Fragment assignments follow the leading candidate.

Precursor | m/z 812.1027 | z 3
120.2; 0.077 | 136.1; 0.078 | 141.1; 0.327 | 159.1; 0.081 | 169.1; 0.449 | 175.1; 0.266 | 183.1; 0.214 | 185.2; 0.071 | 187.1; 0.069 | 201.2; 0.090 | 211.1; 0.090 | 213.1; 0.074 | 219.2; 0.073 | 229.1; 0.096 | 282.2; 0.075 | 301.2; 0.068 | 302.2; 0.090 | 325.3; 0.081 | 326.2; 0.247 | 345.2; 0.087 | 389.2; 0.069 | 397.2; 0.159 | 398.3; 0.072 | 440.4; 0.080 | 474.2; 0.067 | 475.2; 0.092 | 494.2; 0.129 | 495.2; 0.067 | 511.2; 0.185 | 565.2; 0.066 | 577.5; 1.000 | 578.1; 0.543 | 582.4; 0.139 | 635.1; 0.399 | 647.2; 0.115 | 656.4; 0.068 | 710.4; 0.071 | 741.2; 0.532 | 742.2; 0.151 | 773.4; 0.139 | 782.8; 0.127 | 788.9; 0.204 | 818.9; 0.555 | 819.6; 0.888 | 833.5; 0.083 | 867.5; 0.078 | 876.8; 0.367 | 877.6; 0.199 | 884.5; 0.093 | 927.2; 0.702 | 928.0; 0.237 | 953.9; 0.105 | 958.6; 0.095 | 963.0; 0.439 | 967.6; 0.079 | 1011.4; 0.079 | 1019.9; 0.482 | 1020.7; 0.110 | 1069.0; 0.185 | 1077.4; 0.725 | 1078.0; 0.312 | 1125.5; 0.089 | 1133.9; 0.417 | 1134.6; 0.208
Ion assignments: 175.1 -> y1 +R, 656.4 -> y6, 884.5 -> y8 +DI, 577.5 -> y10++ +LR, 635.1 -> y11++ +D, 741.2 -> y13++ +PD, 818.9 -> y15++ +GV, 876.8 -> y16++ +D, 927.2 -> y17++ +T, 963.0 -> y18++ +A, 1019.9 -> y19++ +N, 1077.4 -> y20++ +D, 1133.9 -> y21++ +L, 169.1 -> b2 +AP, 282.2 -> b3 +L, 397.2 -> b4 +D, 511.2 -> b5 +N, 582.4 -> b6 +A, 833.5 -> b16++, 494.2 -> b5-NH3, 565.2 -> b6-NH3, 141.1 -> a2
Peptide matches:
#1 APLDNATDGVPDDLRDIVLGIVR (confidence 0.99)
Chemical formula: C105H176N30O36 | Monoisotopic mass: 2433.2864 Da | Mass error: -0.0 ppm | Share of listed intensity explained: 56% | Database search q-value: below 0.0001 | From protein: Adenylate cyclase, putative (MSMEG_4302, A0R091) | Position in protein: 92-114 | Taxon: Mycolicibacterium smegmatis | Order not shown by the fragments: A1-P2, G9-V10, P11-D12, L14-R15, V18-V22

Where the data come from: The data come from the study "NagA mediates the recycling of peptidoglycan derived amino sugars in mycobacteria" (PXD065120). The sample was prepared from Mycolicibacterium smegmatis. The proteins were cleaved with trypsin. The measurements were made on Orbitrap Fusion. MS2 resolution: low (0.5 m/z tolerance).